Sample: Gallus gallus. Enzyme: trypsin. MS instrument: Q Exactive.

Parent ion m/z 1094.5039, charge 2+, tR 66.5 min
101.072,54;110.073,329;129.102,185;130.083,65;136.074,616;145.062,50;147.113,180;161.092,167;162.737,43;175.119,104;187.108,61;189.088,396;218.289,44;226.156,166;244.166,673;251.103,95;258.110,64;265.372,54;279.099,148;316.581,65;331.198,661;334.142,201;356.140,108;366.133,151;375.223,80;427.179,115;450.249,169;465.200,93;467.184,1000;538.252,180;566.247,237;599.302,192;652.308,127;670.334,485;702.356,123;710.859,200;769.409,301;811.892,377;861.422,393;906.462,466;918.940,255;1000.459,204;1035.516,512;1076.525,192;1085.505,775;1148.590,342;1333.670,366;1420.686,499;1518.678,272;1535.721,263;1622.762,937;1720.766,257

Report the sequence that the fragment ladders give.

The precursor m/z of 1094.5039 at charge 2+ translates to a neutral mass of 2186.993 Da.

Beginning at water plus a proton (19.018), read the y ions from the C-terminus:
y1 147.113: +128.095 = K
y2 244.166: +97.053 = P
y3 331.198: +87.032 = S
y5 599.302: +268.104 = a mass that would fit H + M
y6 670.334: +71.032 = A
y7 769.409: +99.075 = V
y8 906.462: +137.053 = H
y9 1035.516: +129.054 = E
y10 1148.590: +113.074 = L/I
y12 1333.670: +185.080 = a mass that would fit A + N, or G + Q
y13 1420.686: +87.016 = S
y14 1535.721: +115.035 = D
y15 1622.762: +87.041 = S
The whole peptide (MH+) lies 565.24 above the last y ion, matching an unassigned stretch

For the b series, read from the N-terminus and start from a proton (1.007):
b2 189.088: +188.081 = a mass that would fit G + M, or S + T
b4 467.184: +278.096 = a mass that would fit D + Y, or F + M
b5 566.247: +99.063 = V
b 1518.678: +952.431 = an unassigned stretch
b 1720.766: +202.088 = a mass that would fit A + M, or T + T

b 1720.766 plus y 599.302 differs from the neutral mass plus two protons by 131.06 = M
b 1720.766 plus y 331.198 differs from the neutral mass plus two protons by 137.04 = H

Partial sequence: [188.081][278.096]VSDS[185.080]LEHVAMHSPK. Any L could be I.

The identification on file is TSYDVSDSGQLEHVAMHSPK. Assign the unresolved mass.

Gap 188.081 -> TS (188.080)
Gap 278.096 -> YD (278.090)
Gap 185.080 -> GQ (185.080)
The peptide's calculated mass is 2186.990 Da.

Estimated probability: 0.99
Peak identities: {"101.07": "imm(Q)", "110.07": "imm(H)", "129.10": "y1-H2O", "136.07": "imm(Y)", "145.06": "internal SG", "147.11": "y1", "161.09": "a2", "187.11": "internal VS", "189.09": "b2", "226.16": "y2-H2O", "244.17": "y2", "251.10": "internal SY", "279.10": "internal YD", "331.20": "y3", "334.14": "b3-H2O", "356.14": "internal MHS", "366.13": "internal SYD", "427.18": "internal AMHS", "450.25": "y4-H2O", "465.20": "internal SYDV", "467.18": "b4", "538.25": "a5", "566.25": "b5", "599.30": "y5", "670.33": "y6", "710.86": "y13^2+", "769.41": "y7", "811.89": "y15^2+", "861.42": "y16^2+", "906.46": "y8", "918.94": "y17^2+", "1000.46": "y18^2+", "1035.52": "y9", "1085.51": "precursor-H2O^2+", "1148.59": "y10", "1333.67": "y12", "1420.69": "y13", "1518.68": "b14", "1535.72": "y14", "1622.76": "y15", "1720.77": "b16"}